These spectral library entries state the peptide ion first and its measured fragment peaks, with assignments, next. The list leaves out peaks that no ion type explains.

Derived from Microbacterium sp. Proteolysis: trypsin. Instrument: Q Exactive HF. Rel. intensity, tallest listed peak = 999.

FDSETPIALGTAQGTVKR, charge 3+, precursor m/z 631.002
175.119 615 y1
183.149 999 int PI-CO
211.144 487 int PI
235.107 771 a2
263.102 764 b2
282.181 752 int PIA
318.130 170 int SET
560.350 304 y5
688.412 145 y6
759.441 290 y7
860.496 157 y8
917.518 870 y9
1030.598 479 y10
1101.632 519 y11
1311.782 226 y13
Certainty: secure